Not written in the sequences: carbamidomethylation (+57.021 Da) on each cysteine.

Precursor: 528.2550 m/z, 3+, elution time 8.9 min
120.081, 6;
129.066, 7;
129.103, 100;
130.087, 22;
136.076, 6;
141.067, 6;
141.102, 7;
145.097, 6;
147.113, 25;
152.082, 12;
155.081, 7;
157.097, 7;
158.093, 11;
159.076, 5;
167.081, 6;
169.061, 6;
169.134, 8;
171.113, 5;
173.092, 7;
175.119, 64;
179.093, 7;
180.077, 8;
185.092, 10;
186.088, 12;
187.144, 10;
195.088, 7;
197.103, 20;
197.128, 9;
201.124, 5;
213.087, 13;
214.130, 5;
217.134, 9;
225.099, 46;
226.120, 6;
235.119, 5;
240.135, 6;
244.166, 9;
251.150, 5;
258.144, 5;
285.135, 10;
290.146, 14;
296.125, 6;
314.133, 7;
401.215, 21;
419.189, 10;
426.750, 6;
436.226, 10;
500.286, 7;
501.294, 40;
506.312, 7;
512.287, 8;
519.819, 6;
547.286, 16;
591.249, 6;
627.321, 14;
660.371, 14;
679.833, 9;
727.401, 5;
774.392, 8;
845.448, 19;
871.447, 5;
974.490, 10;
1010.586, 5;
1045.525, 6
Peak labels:
ion	m/z
y1 +R	175.119
y2 +D	290.146
y3 +E	419.189
y4 +K	547.286
y5 +L	660.371
y7 +GQ	845.448
y8 +E	974.490
y9 +A	1045.525
y12^2 +PDT	679.833
b2 +HS	225.099
y1-NH3	158.093
b6-H2O	591.249
a2	197.103
PDT-H2O internal	296.125
PDT internal	314.133
Interpretation: HSPDTAEGQLKEDR
Certainty: confident
Elemental formula: C64H103N21O26; Calculated mass: 1581.7383 Da; Precursor mass error: +3.1 ppm; Matched intensity: 33%; Bond coverage: 9 of 13; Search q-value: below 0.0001; Order not fixed by the main ion series: H1-S2, P3-T5, G8-Q9

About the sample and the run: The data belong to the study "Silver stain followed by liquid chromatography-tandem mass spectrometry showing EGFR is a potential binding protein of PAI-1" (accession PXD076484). This one is from Homo sapiens. Experimental condition: strain: Panc-1; material: pancreatic ductal adenocarcinoma cells; treatment: pull-down with bait Flag-PAI-1; extract: anti-Flag immunoprecipitate. Proteolysis: trypsin. For these measurements the instrument was Q Exactive Plus and fragmentation was done by HCD.